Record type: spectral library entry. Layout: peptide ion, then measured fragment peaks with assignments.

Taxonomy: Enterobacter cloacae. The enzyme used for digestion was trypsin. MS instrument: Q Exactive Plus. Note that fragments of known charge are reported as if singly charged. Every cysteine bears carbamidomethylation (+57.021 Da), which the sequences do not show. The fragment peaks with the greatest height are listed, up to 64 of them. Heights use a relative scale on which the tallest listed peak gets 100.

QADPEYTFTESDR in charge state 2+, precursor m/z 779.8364
  127.086; 1
  136.075; 2 <Y immonium>
  154.098; 6
  155.082; 8
  172.108; 8 <a2>
  175.119; 16 <y1>
  182.093; 7 <b2-H2O>
  183.077; 10 <b2-NH3>
  185.092; 2 <internal-DP-CO>
  199.107; 6 <internal-PE-CO>
  200.103; 11 <b2>
  213.087; 3 <internal-DP>
  225.135; 2
  227.103; 21 <internal-PE>
  252.099; 1
  270.109; 1
  272.125; 1
  297.120; 25 <b3-H2O>
  298.100; 9 <b3-NH3>
  300.154; 1
  315.131; 9 <b3>
  342.128; 5 <internal-DPE>
  362.170; 1
  367.160; 1
  377.180; 6 <y3>
  390.168; 5 <internal-PEY>
  395.156; 7 <b4-NH3>
  435.186; 2
  491.214; 2 <internal-PEYT>
  496.203; 1
  506.224; 7 <y4>
  523.217; 2 <b5-H2O>
  524.200; 7 <b5-NH3>
  607.271; 12 <y5>
  754.337; 21 <y6>
  758.456; 2
  837.389; 1
  855.385; 40 <y7>
  1000.433; 2 <y8-H2O>
  1018.450; 38 <y8>
  1129.481; 4 <y9-H2O>
  1147.494; 10 <y9>
  1226.520; 1
  1226.538; 6 <y10-H2O>
  1244.545; 100 <y10>
  1359.570; 19 <y11>
  1430.605; 2 <y12>
  1540.655; 35
Probability correct: 99%